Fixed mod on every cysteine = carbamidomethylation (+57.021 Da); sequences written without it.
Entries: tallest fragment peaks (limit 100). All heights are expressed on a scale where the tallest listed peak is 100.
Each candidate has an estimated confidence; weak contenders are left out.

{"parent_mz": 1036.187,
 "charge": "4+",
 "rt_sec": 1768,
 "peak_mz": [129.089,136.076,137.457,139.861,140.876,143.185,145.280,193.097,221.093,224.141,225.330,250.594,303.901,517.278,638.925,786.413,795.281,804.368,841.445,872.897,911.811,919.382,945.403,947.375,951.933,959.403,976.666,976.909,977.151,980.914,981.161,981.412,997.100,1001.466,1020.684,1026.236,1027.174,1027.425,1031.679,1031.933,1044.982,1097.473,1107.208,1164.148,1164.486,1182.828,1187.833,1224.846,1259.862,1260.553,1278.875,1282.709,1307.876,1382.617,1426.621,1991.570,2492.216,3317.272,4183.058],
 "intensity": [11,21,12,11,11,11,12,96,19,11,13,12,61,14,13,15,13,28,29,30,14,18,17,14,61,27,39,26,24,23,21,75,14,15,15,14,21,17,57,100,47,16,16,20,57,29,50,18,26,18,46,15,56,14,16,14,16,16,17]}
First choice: GYSGSQASDNEGHSEDSDTQSVSAHGQAGSHQQSHQESAR picked at isotope +1
ID confidence: 85%
Lower-ranked matches: another sequence or form - 15%
PTMs: none; Elemental formula: C161H242N58O72; Bonds covered: 9 of 39; Protein match: Filaggrin (FLG, P20930); Protein's organism: Homo sapiens; Observed mass: 4140.719 Da (M+1 peak)
Explained peaks: y15^2 at 804.368 | y16^2 at 872.897 | y18^2 at 951.933 | y19^2 at 1001.466 | y20^2 at 1044.982 | y24^2 at 1260.553 | y33^3 at 1164.148 | y34^3 at 1187.833 | y38^4 at 980.914 | b2 at 221.093 | a2 at 193.097 | precursor-NH3^4 at 1031.679 | imm(Y) at 136.076 | y38^4 M+1 at 981.161 | y38^4 M+2 at 981.412 | precursor-NH3^4 M+1 at 1031.933 | y33^3 M+1 at 1164.486

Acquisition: Organism: Homo sapiens. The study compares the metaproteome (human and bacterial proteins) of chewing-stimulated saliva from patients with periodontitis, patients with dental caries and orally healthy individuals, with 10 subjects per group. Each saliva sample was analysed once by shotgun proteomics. Sample conditions: material: stimulated saliva; extract: LysC and trypsin digest; method: nano-LC C18 reversed phase, Q Exactive HF, top12 DDA HCD. Protease for the digest: trypsin. Acquired with HCD fragmentation.